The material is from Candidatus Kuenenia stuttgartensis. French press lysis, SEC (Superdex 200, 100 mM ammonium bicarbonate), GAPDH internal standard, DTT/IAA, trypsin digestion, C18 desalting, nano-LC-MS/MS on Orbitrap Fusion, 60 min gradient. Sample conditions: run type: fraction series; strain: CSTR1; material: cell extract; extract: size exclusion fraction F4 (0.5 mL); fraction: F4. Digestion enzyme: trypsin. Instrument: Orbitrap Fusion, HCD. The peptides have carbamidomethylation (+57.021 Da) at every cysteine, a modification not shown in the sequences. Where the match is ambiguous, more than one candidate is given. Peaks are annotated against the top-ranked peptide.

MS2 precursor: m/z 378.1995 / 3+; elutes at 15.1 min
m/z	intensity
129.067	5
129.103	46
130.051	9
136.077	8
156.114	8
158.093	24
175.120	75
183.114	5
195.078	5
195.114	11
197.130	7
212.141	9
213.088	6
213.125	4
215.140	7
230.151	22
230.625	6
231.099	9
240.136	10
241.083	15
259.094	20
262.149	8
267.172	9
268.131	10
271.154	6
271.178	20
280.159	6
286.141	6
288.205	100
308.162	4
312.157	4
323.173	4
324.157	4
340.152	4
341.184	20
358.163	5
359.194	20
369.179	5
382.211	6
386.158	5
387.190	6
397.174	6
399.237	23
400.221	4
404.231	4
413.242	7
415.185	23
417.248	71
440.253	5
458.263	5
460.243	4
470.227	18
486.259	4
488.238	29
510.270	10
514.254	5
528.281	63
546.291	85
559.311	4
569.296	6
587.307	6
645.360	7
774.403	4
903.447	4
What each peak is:
m/z 175.120: y1
m/z 288.205: y2
m/z 417.248: y3
m/z 546.291: y4
m/z 645.360: y5
m/z 774.403: y6
m/z 903.447: y7
m/z 230.151: b2
m/z 359.194: b3
m/z 488.238: b4
m/z 587.307: b5
m/z 158.093: y1-NH3
m/z 271.178: y2-NH3
m/z 399.237: y3-H2O
m/z 400.221: y3-NH3
m/z 528.281: y4-H2O
m/z 212.141: b2-H2O
m/z 213.125: b2-NH3
m/z 341.184: b3-H2O
m/z 470.227: b4-H2O
m/z 569.296: b5-H2O
m/z 460.243: a4
m/z 559.311: a5
m/z 231.099: int EE-CO
m/z 241.083: int EE-H2O
m/z 259.094: int EE
m/z 340.152: int EEV-H2O
m/z 358.163: int EEV
m/z 369.179: int KEE-H2O
m/z 387.190: int KEE
m/z 486.259: int KEEV
Peptide call: TKEEVEELR (confidence 0.99)
Mods: none | Molecular formula: C47H81N13O19 | Error: -0.4 ppm | Share of listed intensity explained: 72% | Backbone bonds with an ion: 7 of 8 | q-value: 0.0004 | Neutral mass: 1131.577 Da